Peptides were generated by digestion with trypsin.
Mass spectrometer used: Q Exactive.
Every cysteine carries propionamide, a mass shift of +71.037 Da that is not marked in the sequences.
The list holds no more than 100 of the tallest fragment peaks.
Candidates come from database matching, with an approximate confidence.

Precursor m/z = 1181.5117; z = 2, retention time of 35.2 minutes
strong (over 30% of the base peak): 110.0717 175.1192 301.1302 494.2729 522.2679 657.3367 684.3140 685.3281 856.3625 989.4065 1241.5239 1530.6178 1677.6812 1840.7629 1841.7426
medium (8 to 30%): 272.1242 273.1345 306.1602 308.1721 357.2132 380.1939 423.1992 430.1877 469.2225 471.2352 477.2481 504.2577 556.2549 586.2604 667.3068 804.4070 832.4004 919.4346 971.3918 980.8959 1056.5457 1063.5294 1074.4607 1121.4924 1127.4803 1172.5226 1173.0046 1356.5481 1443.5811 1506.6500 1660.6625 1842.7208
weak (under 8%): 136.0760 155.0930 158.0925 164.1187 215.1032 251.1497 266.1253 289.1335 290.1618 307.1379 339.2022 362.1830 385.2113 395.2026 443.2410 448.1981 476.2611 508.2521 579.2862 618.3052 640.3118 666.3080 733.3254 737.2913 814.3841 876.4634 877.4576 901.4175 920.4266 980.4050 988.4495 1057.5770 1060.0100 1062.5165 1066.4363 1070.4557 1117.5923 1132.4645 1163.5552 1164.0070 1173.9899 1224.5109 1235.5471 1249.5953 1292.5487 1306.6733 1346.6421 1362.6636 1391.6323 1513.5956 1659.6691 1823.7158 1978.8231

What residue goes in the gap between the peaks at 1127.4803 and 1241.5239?
Gap 114.0436: asparagine (N), residue mass 114.0429.

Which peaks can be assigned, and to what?
175.1192 = y1 +R, 306.1602 = y2 +M, 469.2225 = y3 +Y, 556.2549 = y4 +S, 684.3140 = y5 +Q, 856.3625 = y7 +GD, 971.3918 = y8 +D, 1070.4557 = y9 +V, 1127.4803 = y10 +G, 1241.5239 = y11 +N, 1356.5481 = y12 +D, 1443.5811 = y13 +S, 1530.6178 = y14 +S, 1677.6812 = y15 +F, 1840.7629 = y16 +Y, 989.4065 = y17²⁺ +H, 1074.4607 = y19²⁺ +GL, 215.1032 = b2 +VD, 272.1242 = b3 +G, 385.2113 = b4 +L, 522.2679 = b5 +H, 685.3281 = b6 +Y, 832.4004 = b7 +F, 919.4346 = b8 +S, 1121.4924 = b10 +SD, 1292.5487 = b12 +NG, 1391.6323 = b13 +V, 1506.6500 = b14 +D, 158.0925 = y1-NH3, 289.1335 = y2-NH3, 666.3080 = y5-H2O, 1513.5956 = y14-NH3, 1659.6691 = y15-H2O, 1823.7158 = y16-NH3, 980.4050 = y17-H2O²⁺, 980.8959 = y17-NH3²⁺, 504.2577 = b5-H2O, 814.3841 = b7-H2O, 901.4175 = b8-H2O, 988.4495 = b9-H2O, 357.2132 = a4, 494.2729 = a5, 657.3367 = a6, 804.4070 = a7, 1173.0046 = prec-NH3²⁺, 251.1497 = int(LH), 273.1345 = int(HY-CO), 301.1302 = int(HY), 308.1721 = int(GLH), 423.1992 = int(DGLH), 448.1981 = int(HYF), 471.2352 = int(GLHY), 110.0717 = Imm-H, 136.0760 = Imm-Y, 1660.6625 = y15-H2O M+1

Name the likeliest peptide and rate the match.
VDGLHYFSSDNGVDGDQSYMR (99%)
Further peaks fit a co-eluting peptide: EIHQAYQQLADGEPEASFAVR, 2+, precursor 1180.07. Ions: 380.1939 = b3, 508.2521 = b4, 579.2862 = b5, 876.4634 = y8, 1062.5165 = y10